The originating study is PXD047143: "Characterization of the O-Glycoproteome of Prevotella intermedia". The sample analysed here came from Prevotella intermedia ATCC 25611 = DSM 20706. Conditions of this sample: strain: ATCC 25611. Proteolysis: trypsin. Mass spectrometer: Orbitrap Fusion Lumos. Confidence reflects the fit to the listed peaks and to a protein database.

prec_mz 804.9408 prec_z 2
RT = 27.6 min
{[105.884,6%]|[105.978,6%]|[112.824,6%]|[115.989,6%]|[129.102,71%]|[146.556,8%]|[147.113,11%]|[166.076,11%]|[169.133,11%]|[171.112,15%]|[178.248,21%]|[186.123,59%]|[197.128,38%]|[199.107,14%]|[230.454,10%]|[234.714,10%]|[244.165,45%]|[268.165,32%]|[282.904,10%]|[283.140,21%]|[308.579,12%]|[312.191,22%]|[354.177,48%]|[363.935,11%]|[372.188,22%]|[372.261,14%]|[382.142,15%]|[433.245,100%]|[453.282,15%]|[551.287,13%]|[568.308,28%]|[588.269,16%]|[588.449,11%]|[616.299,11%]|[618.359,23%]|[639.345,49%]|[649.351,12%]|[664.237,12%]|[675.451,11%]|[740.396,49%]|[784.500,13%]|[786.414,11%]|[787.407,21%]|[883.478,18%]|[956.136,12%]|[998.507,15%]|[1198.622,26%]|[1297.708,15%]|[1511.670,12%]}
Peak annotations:
  129.102 y1-H2O
  147.113 y1
  171.112 a2
  199.107 b2
  244.165 y2
  312.191 b3
  372.261 y3
  649.351 y11 2+
  883.478 y7
  998.507 y8
  1198.622 y10
Ranking: {"TPLVTVDHC[+57.0215]LTKPK": "almost certain"}
PTMs: carbamidomethylation on C9; Molecular formula: C71H121N19O21S; Calculated monoisotopic mass: 1607.8705 Da; Stretches of unproven order: T1-P2, T5-V6, H8-T11